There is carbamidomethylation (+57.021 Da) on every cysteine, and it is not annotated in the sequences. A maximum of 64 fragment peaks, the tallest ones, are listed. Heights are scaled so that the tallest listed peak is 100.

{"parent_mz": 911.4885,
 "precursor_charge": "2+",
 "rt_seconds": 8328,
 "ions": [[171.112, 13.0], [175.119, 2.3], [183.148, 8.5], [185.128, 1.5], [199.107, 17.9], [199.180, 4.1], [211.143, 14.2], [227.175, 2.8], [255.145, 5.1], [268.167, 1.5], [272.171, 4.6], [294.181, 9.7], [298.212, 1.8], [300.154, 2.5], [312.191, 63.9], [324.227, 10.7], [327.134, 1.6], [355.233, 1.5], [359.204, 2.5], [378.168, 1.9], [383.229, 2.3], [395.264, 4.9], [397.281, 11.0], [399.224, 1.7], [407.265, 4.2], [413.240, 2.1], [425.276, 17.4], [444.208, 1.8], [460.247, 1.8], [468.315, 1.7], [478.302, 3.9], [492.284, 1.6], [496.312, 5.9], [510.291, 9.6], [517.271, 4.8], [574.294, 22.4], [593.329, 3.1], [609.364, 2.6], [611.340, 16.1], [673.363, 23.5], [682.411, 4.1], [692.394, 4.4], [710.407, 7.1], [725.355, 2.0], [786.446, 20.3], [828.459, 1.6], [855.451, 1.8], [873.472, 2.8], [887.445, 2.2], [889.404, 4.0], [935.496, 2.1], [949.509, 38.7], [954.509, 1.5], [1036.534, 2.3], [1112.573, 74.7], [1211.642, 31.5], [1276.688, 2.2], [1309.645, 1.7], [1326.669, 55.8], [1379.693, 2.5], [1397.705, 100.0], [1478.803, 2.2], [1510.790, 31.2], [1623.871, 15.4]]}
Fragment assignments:
y13	1397.705
y10	1112.573
b3	312.191
y12	1326.669
y9	949.509
y11	1211.642
y14	1510.790
y7	673.363
y6	574.294
y8	786.446
b2	199.107
b4	425.276
b6	611.340
y15	1623.871
int. PL	211.143
a2	171.112
a4	397.281
int. PLI	324.227
b3-H2O	294.181
int. PLIAD	510.291
int. PL-CO	183.148
b7	710.407
b5	496.312
y2-NH3	255.145
int. PLIA	395.264
y5	517.271
y2	272.171
b7-H2O	692.394
b4-H2O	407.265
a7	682.411
int. LI-CO	199.180
b5-H2O	478.302
b6-H2O	593.329
b8	873.472
int. LI	227.175
int. PLIADV	609.364
int. IAD	300.154
y3	359.204
y13-H2O	1379.693
y1	175.119
b9	1036.534
int. LIAD	413.240
int. DVY	378.168
y4	460.247
int. LIA	298.212
int. IADV	399.224
y12-NH3	1309.645
a5	468.315
int. YY	327.134
int. IA	185.128
Peptide matches: {"TPLIADVYYIVGGTSPR": "99%"}
PTMs: none
Error: -2.6 ppm
Share of listed intensity explained: 96%
Backbone bonds with an ion: 15 of 16
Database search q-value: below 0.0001
Source protein: N-acylethanolamine-hydrolyzing acid amidase (NAAA, Q02083)
Species: Homo sapiens
Measured neutral mass: 1820.962 Da

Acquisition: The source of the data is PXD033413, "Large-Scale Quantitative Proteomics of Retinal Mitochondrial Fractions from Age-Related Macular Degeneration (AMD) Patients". The biological material was derived from Homo sapiens. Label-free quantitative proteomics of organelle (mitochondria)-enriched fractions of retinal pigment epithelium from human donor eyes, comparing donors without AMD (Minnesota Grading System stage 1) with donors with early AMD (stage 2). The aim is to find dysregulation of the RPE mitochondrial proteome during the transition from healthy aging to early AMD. Proteolysis was carried out with trypsin. Recorded on Orbitrap Fusion Lumos.